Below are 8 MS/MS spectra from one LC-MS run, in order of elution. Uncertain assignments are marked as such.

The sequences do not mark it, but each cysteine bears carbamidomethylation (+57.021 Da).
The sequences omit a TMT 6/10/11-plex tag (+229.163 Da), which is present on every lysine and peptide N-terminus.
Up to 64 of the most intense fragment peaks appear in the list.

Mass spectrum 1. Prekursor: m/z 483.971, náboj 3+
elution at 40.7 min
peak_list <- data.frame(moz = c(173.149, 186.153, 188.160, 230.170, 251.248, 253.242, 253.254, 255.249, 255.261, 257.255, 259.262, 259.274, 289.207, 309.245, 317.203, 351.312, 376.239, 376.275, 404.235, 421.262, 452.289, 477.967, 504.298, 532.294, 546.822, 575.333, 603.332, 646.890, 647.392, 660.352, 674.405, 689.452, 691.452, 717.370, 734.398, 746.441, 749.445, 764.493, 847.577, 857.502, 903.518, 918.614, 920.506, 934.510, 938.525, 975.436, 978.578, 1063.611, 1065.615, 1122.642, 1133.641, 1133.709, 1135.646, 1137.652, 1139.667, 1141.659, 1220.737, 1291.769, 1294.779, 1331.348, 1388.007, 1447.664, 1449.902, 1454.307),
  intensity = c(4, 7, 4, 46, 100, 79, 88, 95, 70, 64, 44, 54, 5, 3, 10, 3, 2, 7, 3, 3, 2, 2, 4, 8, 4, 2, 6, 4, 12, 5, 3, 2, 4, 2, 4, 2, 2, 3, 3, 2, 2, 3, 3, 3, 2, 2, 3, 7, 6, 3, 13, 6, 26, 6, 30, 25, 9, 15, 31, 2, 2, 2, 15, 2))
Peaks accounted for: 376.275 is y1, 847.577 is y4, 918.614 is y5, 1133.709 is y7, 317.203 is b1, 404.235 is b2, 532.294 is b3, 603.332 is b4, 660.352 is b5, 717.370 is b6, 289.207 is a1, 376.239 is a2, 504.298 is a3, 575.333 is a4, 477.967 is precursor-H2O(3+), 1449.902 is precursor, 230.170 is whole tag
Assignment: SSQAGGKK (90%)

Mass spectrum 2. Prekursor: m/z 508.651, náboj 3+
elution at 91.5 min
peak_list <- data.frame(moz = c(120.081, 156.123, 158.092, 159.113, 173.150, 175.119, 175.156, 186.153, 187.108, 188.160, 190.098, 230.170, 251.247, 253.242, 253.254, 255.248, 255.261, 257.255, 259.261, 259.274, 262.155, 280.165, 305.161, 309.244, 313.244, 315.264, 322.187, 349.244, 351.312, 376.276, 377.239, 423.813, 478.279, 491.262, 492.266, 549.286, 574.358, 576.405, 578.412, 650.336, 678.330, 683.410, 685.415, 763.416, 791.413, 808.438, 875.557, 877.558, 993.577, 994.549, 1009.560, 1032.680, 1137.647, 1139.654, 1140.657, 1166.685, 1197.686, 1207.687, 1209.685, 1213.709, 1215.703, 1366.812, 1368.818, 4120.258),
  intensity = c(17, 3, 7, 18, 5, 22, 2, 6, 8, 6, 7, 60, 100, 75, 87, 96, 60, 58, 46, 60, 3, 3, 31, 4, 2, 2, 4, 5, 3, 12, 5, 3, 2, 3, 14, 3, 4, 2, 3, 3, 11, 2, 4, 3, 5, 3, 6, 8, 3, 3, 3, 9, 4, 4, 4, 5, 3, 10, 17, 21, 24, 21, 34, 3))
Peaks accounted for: 376.276 is y1, 423.813 is y3(2+), 1032.680 is y5, 574.358 is y6(2+), 377.239 is b1, 492.266 is b2, 549.286 is b3, 678.330 is b4, 791.413 is b5, 349.244 is a1, 650.336 is a4, 763.416 is a5, 120.081 is immonium F, 230.170 is whole tag
Assignment: FDGELKK (80%); else FDGEIKK (5%)

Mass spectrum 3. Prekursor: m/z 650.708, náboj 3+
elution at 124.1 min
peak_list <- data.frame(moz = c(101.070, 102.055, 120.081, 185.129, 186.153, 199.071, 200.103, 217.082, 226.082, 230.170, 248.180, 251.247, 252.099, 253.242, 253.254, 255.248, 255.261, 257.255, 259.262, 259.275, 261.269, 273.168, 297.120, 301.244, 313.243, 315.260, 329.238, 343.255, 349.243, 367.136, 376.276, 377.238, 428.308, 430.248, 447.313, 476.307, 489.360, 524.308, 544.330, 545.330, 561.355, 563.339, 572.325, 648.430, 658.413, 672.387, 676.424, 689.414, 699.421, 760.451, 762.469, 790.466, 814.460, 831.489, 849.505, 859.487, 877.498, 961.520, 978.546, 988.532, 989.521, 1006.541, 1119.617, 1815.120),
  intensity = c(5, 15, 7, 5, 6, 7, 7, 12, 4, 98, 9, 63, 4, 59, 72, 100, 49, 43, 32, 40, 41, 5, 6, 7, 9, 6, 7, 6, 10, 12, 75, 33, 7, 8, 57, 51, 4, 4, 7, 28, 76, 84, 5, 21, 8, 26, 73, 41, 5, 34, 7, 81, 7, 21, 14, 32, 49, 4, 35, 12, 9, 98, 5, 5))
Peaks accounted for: 376.276 is y1, 447.313 is y2, 561.355 is y3, 689.414 is y4, 760.451 is y5, 831.489 is y6, 377.238 is b1, 476.307 is b2, 563.339 is b3, 676.424 is b4, 790.466 is b5, 877.498 is b6, 1006.541 is b7, 1119.617 is b8, 544.330 is y3-NH3, 672.387 is y4-NH3, 814.460 is y6-NH3, 545.330 is b3-H2O, 658.413 is b4-H2O, 859.487 is b6-H2O, 988.532 is b7-H2O, 989.521 is b7-NH3, 349.243 is a1, 648.430 is a4, 762.469 is a5, 849.505 is a6, 978.546 is a7, 185.129 is internal IA, 199.071 is internal SE-H2O, 200.103 is internal AQ, 217.082 is internal SE, 101.070 is immonium Q, 102.055 is immonium E, 120.081 is immonium F, 230.170 is whole tag
Assignment: FVSLNSEIAAQNAK (99%)

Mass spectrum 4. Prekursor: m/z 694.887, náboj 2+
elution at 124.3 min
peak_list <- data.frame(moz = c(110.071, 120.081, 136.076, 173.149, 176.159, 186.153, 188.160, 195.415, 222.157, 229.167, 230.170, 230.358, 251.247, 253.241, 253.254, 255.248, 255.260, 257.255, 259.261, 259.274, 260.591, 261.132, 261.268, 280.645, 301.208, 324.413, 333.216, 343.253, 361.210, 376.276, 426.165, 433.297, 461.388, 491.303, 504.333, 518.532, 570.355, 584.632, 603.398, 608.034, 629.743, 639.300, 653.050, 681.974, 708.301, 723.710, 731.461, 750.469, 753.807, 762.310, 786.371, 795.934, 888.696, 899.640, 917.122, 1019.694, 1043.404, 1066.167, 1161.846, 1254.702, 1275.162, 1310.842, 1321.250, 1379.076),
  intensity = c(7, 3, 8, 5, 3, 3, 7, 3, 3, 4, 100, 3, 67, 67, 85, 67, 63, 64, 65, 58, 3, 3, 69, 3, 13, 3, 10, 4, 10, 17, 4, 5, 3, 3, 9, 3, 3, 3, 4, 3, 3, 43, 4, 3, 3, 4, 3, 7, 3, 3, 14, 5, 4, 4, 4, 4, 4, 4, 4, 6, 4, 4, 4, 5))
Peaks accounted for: 376.276 is y1, 433.297 is y2, 504.333 is y3, 603.398 is y4, 750.469 is y5, 361.210 is b1, 639.300 is b3, 786.371 is b4, 333.216 is a1, 120.081 is immonium F, 136.076 is immonium Y, 230.170 is whole tag
Assignment: MYDFVAGK (90%)

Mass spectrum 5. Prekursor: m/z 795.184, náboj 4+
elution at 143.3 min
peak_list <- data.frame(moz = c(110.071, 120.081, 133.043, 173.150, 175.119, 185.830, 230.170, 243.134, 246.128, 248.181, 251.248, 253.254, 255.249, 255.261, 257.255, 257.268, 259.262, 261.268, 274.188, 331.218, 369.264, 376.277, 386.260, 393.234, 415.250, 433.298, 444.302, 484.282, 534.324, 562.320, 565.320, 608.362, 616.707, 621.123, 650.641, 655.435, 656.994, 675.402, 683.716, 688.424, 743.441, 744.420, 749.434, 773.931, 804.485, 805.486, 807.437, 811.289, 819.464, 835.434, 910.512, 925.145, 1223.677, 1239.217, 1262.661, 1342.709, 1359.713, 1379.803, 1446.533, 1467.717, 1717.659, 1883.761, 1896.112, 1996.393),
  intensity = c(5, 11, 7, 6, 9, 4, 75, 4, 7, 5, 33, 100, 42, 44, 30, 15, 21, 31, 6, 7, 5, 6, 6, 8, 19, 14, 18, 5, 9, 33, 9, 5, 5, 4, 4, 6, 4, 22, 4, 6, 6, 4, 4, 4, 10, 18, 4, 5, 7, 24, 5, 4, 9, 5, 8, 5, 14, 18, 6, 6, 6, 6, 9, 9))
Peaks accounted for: 175.119 is y1, 274.188 is y2, 743.441 is y6, 1262.661 is y11, 415.250 is b2, 562.320 is b3, 675.402 is b4, 835.434 is b5, 1342.709 is y12-NH3, 534.324 is a3, 807.437 is a5, 120.081 is immonium F, 133.043 is immonium C(cam), 230.170 is whole tag
Assignment: GQFICIADNNVKPPASYTVQLEVR (90%)

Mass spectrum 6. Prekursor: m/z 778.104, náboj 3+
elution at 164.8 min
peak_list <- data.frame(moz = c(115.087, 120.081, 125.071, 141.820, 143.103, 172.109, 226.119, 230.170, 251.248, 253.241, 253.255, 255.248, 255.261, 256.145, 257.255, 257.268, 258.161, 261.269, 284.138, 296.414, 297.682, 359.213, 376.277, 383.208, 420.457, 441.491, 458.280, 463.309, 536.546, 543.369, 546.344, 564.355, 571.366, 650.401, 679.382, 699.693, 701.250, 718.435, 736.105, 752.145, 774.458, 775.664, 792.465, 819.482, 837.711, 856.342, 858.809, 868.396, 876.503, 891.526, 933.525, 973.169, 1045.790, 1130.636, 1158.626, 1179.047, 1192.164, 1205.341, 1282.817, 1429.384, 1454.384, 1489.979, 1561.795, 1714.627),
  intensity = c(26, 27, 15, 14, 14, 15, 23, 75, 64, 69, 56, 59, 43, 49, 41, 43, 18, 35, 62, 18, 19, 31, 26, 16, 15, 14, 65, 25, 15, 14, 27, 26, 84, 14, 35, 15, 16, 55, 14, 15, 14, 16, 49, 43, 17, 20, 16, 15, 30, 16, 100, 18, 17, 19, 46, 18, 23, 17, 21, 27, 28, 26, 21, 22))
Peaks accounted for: 376.277 is y1, 463.309 is y2, 564.355 is y3, 679.382 is y4, 792.465 is y5, 891.526 is y6, 359.213 is b1, 458.280 is b2, 571.366 is b3, 718.435 is b4, 819.482 is b5, 876.503 is b6, 933.525 is b7, 1158.626 is b9, 546.344 is y3-H2O, 774.458 is y5-H2O, 543.369 is a3, 1130.636 is a9, 383.208 is internal PWV, 120.081 is immonium F, 230.170 is whole tag
Assignment: EVIFTGGPQPWVLDTSK (99%)

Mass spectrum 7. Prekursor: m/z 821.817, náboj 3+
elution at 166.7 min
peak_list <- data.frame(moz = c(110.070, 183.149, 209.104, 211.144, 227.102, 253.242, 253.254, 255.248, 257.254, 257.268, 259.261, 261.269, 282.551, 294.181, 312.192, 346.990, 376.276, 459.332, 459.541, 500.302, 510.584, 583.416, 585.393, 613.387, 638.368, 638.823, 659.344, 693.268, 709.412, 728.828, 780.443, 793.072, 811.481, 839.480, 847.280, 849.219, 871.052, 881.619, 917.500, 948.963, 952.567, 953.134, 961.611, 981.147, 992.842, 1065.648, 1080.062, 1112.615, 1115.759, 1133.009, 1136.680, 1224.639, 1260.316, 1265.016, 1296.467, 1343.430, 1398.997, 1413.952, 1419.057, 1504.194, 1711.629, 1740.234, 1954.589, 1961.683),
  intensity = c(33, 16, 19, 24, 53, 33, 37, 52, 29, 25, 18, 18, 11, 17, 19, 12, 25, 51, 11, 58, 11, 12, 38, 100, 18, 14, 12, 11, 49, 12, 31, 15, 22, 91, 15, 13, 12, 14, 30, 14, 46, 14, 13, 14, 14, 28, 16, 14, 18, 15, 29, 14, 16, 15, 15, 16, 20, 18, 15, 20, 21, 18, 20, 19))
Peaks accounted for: 376.276 is y1, 638.368 is y3, 709.412 is y4, 780.443 is y5, 917.500 is y6, 500.302 is b3, 613.387 is b4, 839.480 is b6, 952.567 is b7, 1065.648 is b8, 1136.680 is b9, 585.393 is a4, 811.481 is a6, 294.181 is internal PIT-H2O, 312.192 is internal PIT, 110.070 is immonium H
Assignment: GVNIPEIIAPITVHAAFDK (99%)

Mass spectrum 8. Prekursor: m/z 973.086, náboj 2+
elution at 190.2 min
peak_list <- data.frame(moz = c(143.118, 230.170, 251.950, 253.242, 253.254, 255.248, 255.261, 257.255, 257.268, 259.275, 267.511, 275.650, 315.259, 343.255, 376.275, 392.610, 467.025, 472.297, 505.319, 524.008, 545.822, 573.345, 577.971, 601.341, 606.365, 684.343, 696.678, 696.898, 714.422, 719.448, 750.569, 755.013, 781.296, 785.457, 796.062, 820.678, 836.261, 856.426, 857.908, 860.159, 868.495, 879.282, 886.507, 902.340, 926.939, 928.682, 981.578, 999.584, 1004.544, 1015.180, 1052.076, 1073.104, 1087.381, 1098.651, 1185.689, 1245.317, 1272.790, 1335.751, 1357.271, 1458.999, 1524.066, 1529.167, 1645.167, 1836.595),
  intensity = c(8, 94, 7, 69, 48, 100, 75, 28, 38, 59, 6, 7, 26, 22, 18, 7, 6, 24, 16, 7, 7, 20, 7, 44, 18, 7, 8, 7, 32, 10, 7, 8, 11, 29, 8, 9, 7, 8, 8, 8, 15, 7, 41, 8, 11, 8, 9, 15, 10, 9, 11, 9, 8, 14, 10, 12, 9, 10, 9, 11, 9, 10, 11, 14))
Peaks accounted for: 376.275 is y1, 505.319 is y2, 606.365 is y3, 719.448 is y4, 343.255 is b1, 472.297 is b2, 601.341 is b3, 714.422 is b4, 785.457 is b5, 886.507 is b6, 999.584 is b7, 1098.651 is b8, 868.495 is b6-H2O, 981.578 is b7-H2O, 315.259 is a1, 573.345 is a3, 230.170 is whole tag
Assignment: IEELATLVQLTEK (99%)

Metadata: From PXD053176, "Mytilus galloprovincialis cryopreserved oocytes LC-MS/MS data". The sample was prepared from Mytilus galloprovincialis. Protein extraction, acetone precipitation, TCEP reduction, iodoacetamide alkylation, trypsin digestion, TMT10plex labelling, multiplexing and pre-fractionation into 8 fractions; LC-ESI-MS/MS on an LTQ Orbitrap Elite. Recorded for this sample: material: oocytes; multiplexed conditions: seawater control, DMSO 1.5 M, ethylene glycol 1.5 M, each cryoprotectant with flash freezing or monitored slow freezing; fraction: 6. Cleavage enzyme: trypsin. Which instrument? LTQ Orbitrap Elite.